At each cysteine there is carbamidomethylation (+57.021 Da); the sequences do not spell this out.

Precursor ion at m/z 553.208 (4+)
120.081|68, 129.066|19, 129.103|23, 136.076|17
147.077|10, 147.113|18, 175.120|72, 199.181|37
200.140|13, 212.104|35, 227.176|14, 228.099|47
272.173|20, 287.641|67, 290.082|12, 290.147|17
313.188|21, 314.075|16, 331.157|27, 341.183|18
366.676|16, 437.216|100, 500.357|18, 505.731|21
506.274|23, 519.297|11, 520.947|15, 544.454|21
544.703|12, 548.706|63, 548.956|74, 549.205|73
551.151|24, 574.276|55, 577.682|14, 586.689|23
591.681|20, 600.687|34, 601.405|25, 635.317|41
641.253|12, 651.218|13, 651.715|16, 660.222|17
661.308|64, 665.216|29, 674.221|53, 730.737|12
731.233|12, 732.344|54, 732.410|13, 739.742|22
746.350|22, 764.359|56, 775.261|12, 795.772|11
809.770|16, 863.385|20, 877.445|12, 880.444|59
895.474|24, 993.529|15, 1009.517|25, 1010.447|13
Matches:
- ECPSDECGAGVFMASHFDR and a calcium ion in place of two protons (+37.947 Da), position not fixed by the fragments (fairly high)
Fragment annotation:
120.081	imm. F
129.066	GA internal
175.120	y1+
287.641	y4++
290.082	b2+
290.147	y2+
331.157	y5++
366.676	y6++
437.216	y3+
505.731	y8++
520.947	y18++++
548.706	precursor-H2O++++
548.956	precursor-NH3++++
549.205	precursor-NH3++++ iso1
574.276	y4+
661.308	y5+
732.344	y6+
863.385	y7+
1010.447	y8+

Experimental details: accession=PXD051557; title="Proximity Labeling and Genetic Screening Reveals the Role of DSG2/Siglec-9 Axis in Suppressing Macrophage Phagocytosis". The sample analysed here came from Homo sapiens. The sample: strain: A375 melanoma cell line; material: cells; extract: streptavidin enrichment of biotinylated proteins. The proteins underwent trypsin digestion. Spectra were acquired by HCD fragmentation; the instrument was Q Exactive.